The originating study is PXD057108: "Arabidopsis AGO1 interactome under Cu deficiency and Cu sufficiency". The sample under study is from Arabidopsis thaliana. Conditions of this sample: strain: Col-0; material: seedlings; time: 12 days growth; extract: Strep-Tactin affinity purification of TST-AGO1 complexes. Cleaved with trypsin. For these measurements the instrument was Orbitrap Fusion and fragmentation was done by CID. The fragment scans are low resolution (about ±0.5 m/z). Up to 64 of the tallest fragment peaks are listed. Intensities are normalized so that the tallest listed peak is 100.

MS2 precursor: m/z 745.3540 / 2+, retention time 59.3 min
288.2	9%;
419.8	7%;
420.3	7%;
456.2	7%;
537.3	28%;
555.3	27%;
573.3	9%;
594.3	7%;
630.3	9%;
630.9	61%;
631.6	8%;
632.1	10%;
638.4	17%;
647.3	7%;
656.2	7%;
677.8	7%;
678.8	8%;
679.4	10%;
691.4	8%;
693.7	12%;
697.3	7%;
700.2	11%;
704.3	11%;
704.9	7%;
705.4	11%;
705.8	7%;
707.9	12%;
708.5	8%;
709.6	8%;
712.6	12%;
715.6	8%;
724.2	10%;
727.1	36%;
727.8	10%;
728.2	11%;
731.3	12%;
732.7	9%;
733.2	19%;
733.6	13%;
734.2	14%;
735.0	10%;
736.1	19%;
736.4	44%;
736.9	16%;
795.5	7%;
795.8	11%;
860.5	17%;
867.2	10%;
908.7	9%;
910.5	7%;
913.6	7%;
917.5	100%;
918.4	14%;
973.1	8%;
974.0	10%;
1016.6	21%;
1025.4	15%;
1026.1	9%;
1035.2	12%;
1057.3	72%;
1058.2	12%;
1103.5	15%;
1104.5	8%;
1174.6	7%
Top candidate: DVTASVGYDYMLR (near certain, 99%)
Mods: none; Monoisotopic mass: 1488.6919 Da; Precursor mass error: +1.1 ppm; Share of listed intensity explained: 32%; Bonds covered: 6 of 12; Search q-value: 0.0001; Order taken from the database: D1-V2, T3-A4, D9-R13
Interpreted peaks:
y2 or a3: 288.2
b5-H2O: 456.2
b6-H2O: 555.3
b6: 573.3
b7: 630.3
y11++: 638.4
y5: 697.3
precursor-H2O++: 736.4
y6: 860.5
y7: 917.5
y7 iso1: 918.4
y8: 1016.6
y9: 1103.5
y9 iso1: 1104.5